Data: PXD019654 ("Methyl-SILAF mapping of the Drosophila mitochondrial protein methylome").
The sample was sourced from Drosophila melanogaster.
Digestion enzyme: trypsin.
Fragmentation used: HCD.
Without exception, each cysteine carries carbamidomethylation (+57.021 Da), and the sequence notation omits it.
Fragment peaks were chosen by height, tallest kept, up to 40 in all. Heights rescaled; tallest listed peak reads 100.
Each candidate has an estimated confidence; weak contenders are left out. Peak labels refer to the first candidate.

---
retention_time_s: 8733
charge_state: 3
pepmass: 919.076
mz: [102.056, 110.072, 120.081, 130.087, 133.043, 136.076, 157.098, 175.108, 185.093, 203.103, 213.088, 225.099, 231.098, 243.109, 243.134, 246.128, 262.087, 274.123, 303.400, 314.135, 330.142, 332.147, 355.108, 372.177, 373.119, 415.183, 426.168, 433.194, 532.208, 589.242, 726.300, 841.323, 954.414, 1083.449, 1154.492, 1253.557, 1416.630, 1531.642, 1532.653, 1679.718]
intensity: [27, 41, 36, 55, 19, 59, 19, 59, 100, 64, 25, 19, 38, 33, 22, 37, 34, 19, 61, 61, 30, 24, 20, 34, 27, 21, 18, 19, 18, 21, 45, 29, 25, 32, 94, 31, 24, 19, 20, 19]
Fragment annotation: 243.11 is y2 +HS; 330.14 is y3 +S; 589.24 is y5 +CV; 726.30 is y6 +H; 841.32 is y7 +D; 954.41 is y8 +L; 1083.45 is y9 +E; 1154.49 is y10 +A; 1253.56 is y11 +V; 1416.63 is y12 +Y; 1531.64 is y13 +D; 203.10 is b2 +TT; 332.15 is b3 +E; 433.19 is b4 +T; 225.10 is y2-H2O; 185.09 is b2-H2O; 314.14 is b3-H2O; 415.18 is b4-H2O; 175.11 is a2; 213.09 is internal TE-H2O; 231.10 is internal TE; 243.13 is internal IE; 246.13 is internal CI-CO; 262.09 is internal TC; 274.12 is internal CI; 372.18 is internal IEE; 426.17 is internal FDY; 532.21 is internal CIEE; 102.06 is Imm-E; 110.07 is Imm-H; 120.08 is Imm-F; 133.04 is Imm-C(cam); 136.08 is Imm-Y; 1532.65 is y13 M+1
Candidate: TTETCIEELFDYVAELDHCVSHS
How sure: 0.99
Modified residues: only the fixed ones | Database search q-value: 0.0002 | Measured neutral mass: 2754.206 Da | Stretches of unproven order: C5-F10, C19-V20, H22-S23